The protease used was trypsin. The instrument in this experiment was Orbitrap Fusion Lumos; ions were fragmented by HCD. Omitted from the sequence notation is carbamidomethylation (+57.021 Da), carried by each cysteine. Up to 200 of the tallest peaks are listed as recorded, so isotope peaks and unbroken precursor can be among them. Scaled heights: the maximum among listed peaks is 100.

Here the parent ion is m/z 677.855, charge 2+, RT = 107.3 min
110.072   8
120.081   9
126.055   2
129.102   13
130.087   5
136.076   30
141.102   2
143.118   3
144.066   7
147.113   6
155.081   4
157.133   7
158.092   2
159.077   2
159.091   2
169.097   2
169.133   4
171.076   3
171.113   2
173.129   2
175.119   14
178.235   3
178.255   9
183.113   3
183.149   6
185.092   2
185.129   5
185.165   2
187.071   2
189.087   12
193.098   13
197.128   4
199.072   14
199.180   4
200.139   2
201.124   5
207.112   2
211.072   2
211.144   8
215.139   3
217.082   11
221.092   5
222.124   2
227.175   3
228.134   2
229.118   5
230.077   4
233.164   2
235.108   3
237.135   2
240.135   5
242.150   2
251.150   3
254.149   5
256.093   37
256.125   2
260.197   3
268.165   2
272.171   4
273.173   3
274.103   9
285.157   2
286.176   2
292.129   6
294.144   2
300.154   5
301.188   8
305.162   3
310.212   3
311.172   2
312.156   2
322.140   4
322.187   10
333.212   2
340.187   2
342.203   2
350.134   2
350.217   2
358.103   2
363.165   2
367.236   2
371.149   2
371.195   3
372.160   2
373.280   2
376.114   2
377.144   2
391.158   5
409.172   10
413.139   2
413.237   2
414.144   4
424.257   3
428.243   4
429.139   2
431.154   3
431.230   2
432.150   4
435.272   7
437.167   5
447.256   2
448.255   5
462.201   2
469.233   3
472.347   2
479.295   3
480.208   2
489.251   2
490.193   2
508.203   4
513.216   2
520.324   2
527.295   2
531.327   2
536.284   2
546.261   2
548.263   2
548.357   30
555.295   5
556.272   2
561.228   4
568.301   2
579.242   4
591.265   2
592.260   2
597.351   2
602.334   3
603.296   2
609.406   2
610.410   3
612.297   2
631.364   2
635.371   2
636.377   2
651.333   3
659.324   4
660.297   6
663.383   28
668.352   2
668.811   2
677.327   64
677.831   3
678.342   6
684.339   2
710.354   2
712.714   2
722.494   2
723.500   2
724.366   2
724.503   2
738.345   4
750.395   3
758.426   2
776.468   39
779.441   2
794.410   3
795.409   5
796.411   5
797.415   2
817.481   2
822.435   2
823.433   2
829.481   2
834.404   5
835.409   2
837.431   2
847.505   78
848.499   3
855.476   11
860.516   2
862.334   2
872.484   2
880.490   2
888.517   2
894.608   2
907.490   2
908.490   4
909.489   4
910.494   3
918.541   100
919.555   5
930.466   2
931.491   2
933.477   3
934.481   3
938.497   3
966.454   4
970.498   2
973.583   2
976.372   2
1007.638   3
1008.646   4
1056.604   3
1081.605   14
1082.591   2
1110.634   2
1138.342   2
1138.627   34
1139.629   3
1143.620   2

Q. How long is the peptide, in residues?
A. Number of residues: 12.

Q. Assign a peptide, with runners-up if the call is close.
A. DTGYAALDLLFR (0.99)

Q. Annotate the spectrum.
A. {"120.08": "F immonium", "136.08": "Y immonium", "157.13": "int. AL-CO", "158.09": "y1-NH3", "159.08": "int. TG", "175.12": "y1", "185.13": "int. AL", "189.09": "a2", "193.10": "int. GY-CO", "199.07": "b2-H2O", "199.18": "int. LL-CO", "201.12": "int. LD-CO", "207.11": "int. YA-CO", "217.08": "b2", "221.09": "int. GY", "227.18": "int. LL", "229.12": "int. LD", "235.11": "int. YA", "256.09": "b3-H2O", "274.10": "b3", "292.13": "int. GYA", "300.15": "int. ALD", "305.16": "y2-NH3", "322.14": "int. TGY", "322.19": "y2", "342.20": "int. LDL", "363.17": "int. GYAA", "371.20": "int. AALD", "409.17": "a4", "413.24": "int. ALDL", "424.26": "y7++", "435.27": "y3", "437.17": "b4", "480.21": "a5", "490.19": "b5-H2O", "508.20": "b5", "531.33": "y4-NH3", "548.36": "y4", "561.23": "b6-H2O", "579.24": "b6", "663.38": "y5", "776.47": "y6", "847.51": "y7", "918.54": "y8", "1081.61": "y9", "1138.63": "y10", "1139.63": "y10 iso1"}

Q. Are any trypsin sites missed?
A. None.